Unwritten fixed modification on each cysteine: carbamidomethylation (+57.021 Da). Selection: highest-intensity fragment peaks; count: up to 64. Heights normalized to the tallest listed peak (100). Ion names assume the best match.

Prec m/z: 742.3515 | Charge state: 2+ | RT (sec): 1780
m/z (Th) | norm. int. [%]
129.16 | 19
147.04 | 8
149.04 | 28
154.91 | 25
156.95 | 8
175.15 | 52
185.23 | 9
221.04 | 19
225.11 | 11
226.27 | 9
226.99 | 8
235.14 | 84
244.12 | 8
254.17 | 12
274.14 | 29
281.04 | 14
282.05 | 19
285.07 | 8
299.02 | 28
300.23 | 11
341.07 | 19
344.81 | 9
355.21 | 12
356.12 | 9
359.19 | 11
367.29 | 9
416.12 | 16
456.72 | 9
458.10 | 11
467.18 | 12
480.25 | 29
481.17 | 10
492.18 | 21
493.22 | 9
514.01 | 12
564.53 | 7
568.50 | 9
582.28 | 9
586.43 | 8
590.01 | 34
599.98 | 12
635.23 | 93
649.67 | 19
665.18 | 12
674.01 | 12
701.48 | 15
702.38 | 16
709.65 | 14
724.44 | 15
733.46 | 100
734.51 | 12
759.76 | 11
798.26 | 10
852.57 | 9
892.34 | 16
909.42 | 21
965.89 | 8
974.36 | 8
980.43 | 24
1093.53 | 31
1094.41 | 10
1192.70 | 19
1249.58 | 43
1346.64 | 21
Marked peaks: prec-H2O²⁺ at 733.46, b2 at 235.14, y1 at 175.15, y13 at 1249.58, y11 at 1093.53, b3-H2O at 274.14, y10 at 980.43, y4 at 492.18, y14 at 1346.64, y9 at 909.42, y12 at 1192.70, y9-NH3 at 892.34, b8-H2O at 701.48, y14²⁺ at 674.01, y11+i at 1094.41, y4+i at 493.22, b11-H2O at 974.36
Rank 1: HPGVLAGSASDMADR - firm, 99%
PTMs: none; Matched intensity: 42%; Bond coverage: 8 of 14; Stretches of unproven order: G7-D11, M12-D14

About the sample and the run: Sample species: Mycolicibacterium smegmatis. Sample details: material: whole cells; medium: Middlebrook 7H9; time: mid-exponential phase (OD600 0.8); genotype: nagA deletion mutant. Enzyme used for proteolysis: trypsin. MS used: Orbitrap Fusion. MS2 resolution: low (0.5 m/z tolerance).